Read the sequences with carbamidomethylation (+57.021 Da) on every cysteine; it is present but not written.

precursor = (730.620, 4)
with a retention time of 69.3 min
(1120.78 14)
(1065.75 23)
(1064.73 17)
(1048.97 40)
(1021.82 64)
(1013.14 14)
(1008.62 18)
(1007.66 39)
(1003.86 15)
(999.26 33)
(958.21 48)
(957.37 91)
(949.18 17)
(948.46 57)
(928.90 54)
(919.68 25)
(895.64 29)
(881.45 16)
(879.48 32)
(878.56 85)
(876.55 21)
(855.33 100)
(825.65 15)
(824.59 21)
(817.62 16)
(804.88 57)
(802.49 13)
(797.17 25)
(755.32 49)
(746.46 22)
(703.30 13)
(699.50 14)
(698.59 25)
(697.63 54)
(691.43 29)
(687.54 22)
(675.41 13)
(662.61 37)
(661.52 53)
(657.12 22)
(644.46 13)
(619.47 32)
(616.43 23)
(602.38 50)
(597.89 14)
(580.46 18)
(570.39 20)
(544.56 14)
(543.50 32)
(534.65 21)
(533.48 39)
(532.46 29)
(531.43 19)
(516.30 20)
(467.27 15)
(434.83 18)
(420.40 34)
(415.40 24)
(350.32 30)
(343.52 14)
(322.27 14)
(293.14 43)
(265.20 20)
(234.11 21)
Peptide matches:
1) GDKVMAIYEGFTVQNEANKYQLSVSK - almost certain
Theoretical neutral mass: 2918.4484 Da; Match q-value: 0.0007; Residues whose order the peaks leave open: G1-M5, I7-Y8, Q14-K19, S23-K26
Fragment matches:
y4+ 420.40
y5+ +L 533.48
y6+ +Q 661.52
y7+ +Y 824.59
y13++ 755.32
y14++ +V 804.88
y15++ +T 855.33
y16++ +F 928.90
y16+++ 619.47
y17++ +G 957.37
y18++ +E 1021.82
b5+ 531.43
b6+ +A 602.38
b8+ +IY 878.56
b9+ +E 1007.66
b10+ +G 1064.73
b12++ +FT 657.12
b19++ 1048.97
y6-NH3+ 644.46
a7+ 687.54
b8+ isotope 879.48
b9+ isotope 1008.62

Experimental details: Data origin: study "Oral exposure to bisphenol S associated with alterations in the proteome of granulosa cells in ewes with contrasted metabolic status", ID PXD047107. Material from Ovis aries was analysed. Conditions of this sample: strain: Ile-de-France; material: granulosa cells from preovulatory follicles; fraction: gel band 3. The digesting enzyme was trypsin. MS/MS acquired on LTQ Orbitrap Velos. Expect fragment mass errors of up to 0.5 m/z.